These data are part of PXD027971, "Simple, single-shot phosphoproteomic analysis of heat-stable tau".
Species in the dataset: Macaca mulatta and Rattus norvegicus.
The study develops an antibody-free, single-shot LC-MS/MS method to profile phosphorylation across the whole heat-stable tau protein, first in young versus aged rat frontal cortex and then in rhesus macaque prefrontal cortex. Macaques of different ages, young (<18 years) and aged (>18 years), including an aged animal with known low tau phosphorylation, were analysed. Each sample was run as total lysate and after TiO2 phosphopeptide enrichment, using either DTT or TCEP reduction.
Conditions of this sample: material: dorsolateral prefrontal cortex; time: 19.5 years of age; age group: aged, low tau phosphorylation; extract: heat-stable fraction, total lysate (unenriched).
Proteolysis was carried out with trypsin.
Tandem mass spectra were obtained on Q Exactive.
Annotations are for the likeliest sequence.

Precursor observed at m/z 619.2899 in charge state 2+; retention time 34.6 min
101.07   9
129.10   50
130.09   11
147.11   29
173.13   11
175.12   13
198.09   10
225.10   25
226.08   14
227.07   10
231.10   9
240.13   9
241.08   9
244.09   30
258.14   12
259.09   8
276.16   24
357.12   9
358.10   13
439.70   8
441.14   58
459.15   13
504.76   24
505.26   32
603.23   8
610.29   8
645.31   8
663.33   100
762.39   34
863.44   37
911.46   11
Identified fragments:
| m/z | ion |
|---|---|
| 147.11 | y_1 +K |
| 276.16 | y_2 +E |
| 505.26 | y_4 +TQ |
| 663.33 | y_6 +GT |
| 762.39 | y_7 +V |
| 863.44 | y_8 +T |
| 244.09 | b_2 +QD |
| 129.10 | y_1-H2O |
| 130.09 | y_1-NH3 |
| 258.14 | y_2-H2O |
| 645.31 | y_6-H2O |
| 226.08 | b_2-H2O |
| 227.07 | b_2-NH3 |
| 357.12 | b_3-H2O |
| 358.10 | b_3-NH3 |
| 459.15 | b_4-NH3 |
| 101.07 | a_1 |
| 610.29 | p-H2O 2+ |
Suggested sequence: QDMTVGTTQEK [firm, 99%]
Elemental formula: C49H84N14O21S | Calculated mass: 1236.5656 Da | Explained intensity: 69% | Bonds covered: 7 of 10 | Precursor neutral mass: 1236.565 Da | Order not fixed by the main ion series: Q1-D2, G6-T7, T8-Q9